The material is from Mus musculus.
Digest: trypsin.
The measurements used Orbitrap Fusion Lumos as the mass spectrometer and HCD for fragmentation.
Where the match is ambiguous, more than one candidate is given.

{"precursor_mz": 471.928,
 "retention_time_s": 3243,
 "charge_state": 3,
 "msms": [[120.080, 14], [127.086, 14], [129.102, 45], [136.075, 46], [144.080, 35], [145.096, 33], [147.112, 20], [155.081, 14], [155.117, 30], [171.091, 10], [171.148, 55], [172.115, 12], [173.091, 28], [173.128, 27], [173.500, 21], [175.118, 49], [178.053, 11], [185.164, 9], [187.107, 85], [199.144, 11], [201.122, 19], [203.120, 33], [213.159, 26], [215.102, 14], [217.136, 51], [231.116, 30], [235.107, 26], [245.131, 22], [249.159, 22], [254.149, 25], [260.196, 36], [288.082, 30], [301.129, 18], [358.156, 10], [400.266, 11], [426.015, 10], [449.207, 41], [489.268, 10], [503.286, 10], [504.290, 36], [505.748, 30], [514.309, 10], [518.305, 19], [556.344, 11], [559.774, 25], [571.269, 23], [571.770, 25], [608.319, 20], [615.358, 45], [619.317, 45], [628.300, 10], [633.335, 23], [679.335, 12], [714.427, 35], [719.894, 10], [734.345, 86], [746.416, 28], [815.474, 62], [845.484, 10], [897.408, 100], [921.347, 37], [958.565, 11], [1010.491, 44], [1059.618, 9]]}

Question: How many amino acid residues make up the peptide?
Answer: It contains 13 residues.

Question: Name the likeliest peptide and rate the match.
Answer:
1) VVGDDLTVTNPKR (prob. 0.99)

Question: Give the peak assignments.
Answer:
175.118: y_1
400.266: y_3
514.309: y_4
615.358: y_5
714.427: y_6
815.474: y_7
608.319: y_11++
199.144: b_2
171.148: a_2